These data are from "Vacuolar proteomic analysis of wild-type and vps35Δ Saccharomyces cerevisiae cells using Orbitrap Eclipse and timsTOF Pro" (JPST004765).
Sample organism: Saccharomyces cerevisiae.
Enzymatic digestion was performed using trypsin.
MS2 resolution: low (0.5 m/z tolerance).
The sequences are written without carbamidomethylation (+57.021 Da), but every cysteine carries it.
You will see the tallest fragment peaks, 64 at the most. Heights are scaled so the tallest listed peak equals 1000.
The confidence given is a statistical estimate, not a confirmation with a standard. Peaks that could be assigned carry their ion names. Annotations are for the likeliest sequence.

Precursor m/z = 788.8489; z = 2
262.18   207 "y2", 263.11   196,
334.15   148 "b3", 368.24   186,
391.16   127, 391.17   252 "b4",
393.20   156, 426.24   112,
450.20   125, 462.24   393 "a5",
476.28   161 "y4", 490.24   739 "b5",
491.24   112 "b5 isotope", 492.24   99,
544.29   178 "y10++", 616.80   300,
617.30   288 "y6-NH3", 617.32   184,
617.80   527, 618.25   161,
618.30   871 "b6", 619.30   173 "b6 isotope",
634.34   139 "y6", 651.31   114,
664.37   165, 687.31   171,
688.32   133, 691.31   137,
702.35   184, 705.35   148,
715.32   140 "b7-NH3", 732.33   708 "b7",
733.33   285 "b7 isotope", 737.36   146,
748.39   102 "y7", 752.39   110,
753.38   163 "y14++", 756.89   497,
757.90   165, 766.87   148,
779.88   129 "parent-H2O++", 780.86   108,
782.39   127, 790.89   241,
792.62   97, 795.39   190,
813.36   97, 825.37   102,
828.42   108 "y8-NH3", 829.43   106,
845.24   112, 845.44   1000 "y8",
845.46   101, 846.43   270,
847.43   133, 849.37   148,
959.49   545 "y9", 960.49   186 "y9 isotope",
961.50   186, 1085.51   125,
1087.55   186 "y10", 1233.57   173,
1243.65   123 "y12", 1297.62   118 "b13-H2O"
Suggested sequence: ADM[Oxidation]GVQNPNGTDVDK (prob. 0.99)
Elemental formula: C62H101N19O27S
Theoretical neutral mass: 1575.6835 Da
Mass error: -0.2 ppm
Bonds covered: 10 of 14
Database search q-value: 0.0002
Protein: Uncharacterized protein YGL082W (YGL082W, P53155)
Taxon: Saccharomyces cerevisiae
Precursor neutral mass: 1575.683 Da
Termini: one end was not made by the enzyme